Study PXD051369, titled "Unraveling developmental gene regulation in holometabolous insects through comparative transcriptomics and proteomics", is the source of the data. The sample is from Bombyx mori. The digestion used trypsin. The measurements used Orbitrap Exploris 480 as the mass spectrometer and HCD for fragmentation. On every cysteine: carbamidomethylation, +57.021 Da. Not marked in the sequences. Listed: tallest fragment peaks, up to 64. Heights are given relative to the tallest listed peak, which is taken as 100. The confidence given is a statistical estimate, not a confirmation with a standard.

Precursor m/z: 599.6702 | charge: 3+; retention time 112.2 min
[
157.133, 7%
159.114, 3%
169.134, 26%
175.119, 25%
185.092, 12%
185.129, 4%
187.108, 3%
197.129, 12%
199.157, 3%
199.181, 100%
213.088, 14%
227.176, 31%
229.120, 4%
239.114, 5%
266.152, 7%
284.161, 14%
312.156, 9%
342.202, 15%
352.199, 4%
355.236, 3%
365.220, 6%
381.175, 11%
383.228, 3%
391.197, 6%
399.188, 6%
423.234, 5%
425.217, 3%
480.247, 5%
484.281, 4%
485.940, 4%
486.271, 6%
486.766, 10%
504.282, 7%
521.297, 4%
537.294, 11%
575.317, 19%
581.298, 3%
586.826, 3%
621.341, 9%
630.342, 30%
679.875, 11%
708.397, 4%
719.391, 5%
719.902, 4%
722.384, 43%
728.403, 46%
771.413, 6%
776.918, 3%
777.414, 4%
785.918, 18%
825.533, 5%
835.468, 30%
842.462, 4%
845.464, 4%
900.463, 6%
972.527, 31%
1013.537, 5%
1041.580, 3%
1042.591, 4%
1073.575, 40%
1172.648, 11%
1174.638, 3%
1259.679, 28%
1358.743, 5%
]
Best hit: LLDPVSVTHLFALTDR
Chance of being right: 0.99
Next best: none close
Modified residues: none
Chemical formula: C82H133N21O24
Theoretical neutral mass: 1795.9832 Da
Explained intensity: 89%
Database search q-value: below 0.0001
Protein match: Proteasome subunit alpha type (732998, Q1HPR1)
Neutral mass: 1795.989 Da
Stretches of unproven order: T14-D15
Identified fragments: 199.181 (a2); 728.403 (y13++); 722.384 (y6); 1073.575 (y9); 972.527 (y8); 227.176 (b2); 835.468 (y7); 630.342 (y11++); 1259.679 (y11); 169.134 (internal PV-CO); 175.119 (y1); 575.317 (y5); 785.918 (y14++); 342.202 (b3); 213.088 (internal DP); 284.161 (internal PVS); 197.129 (internal PV); 185.092 (internal DP-CO); 537.294 (y9++); 679.875 (y12++); 1172.648 (y10); 486.766 (y8++); 312.156 (internal DPV); 621.341 (y11-H2O++); 504.282 (y4); 266.152 (internal PVS-H2O); 157.133 (internal AL-CO); 391.197 (y3); 486.271 (y4-H2O); 399.188 (internal DPVS); 1358.743 (y12); 239.114 (internal TH); 719.391 (y13-H2O++); 485.940 (y13+++); 352.199 (internal THL); 842.462 (y15++); 777.414 (y14-H2O++ iso1); 229.120 (internal LD); 185.129 (internal AL); 484.281 (internal PVSVT); 159.114 (internal VS-CO); 586.826 (y10++); 425.217 (internal SVTH); 383.228 (internal PVSV); 187.108 (internal VS); 776.918 (y14-H2O++)